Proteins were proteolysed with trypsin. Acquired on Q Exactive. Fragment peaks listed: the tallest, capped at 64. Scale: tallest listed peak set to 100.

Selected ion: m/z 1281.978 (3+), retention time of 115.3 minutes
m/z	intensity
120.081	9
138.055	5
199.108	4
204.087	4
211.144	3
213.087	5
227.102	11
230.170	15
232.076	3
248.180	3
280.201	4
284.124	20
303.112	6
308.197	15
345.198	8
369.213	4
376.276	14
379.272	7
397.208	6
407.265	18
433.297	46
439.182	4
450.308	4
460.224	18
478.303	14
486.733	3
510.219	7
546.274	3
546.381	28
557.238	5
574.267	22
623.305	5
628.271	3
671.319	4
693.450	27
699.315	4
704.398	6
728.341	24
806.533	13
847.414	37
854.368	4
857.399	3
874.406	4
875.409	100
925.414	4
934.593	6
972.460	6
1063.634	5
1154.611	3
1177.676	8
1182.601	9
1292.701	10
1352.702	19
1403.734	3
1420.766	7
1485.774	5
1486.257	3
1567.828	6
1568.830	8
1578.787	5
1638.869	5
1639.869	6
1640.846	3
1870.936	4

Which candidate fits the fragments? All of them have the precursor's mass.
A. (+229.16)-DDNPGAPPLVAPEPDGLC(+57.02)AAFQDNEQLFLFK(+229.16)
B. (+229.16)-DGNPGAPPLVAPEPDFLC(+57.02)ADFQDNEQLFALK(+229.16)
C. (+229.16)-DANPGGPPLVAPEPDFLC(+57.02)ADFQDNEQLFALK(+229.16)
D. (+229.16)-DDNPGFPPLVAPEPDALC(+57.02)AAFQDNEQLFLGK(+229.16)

D. Count of matched b and y ions: 6 for A, 2 for B, 2 for C and 22 for D.

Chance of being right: 0.99
Explained peaks: 376.276 y1 | 433.297 y2 | 546.381 y3 | 693.450 y4 | 806.533 y5 | 934.593 y6 | 1063.634 y7 | 1177.676 y8 | 1292.701 y9 | 1420.766 y10 | 1567.828 y11 | 1638.869 y12 | 345.198 b1 | 460.224 b2 | 574.267 b3 | 671.319 b4 | 728.341 b5 | 875.409 b6 | 972.460 b7 | 1182.601 b9 | 1352.702 b11 | 1578.787 b13 | 1403.734 y10-NH3 | 557.238 b3-NH3 | 857.399 b6-H2O | 546.274 a3 | 847.414 a6 | 1154.611 a9 | 199.108 int(PE-CO) | 211.144 int(PL) | 213.087 int(PD) | 227.102 int(PE) | 232.076 int(C(+57.02)A) | 284.124 int(PDA) | 303.112 int(C(+57.02)AA) | 308.197 int(PPL) | 397.208 int(VAPE) | 407.265 int(PPLV) | 439.182 int(PEPD) | 478.303 int(PPLVA) | 510.219 int(PEPDA) | 623.305 int(PEPDAL) | 628.271 int(PDALC(+57.02)A) | 120.081 immonium F | 230.170 intact tag | 1568.830 y11 isotope | 1639.869 y12 isotope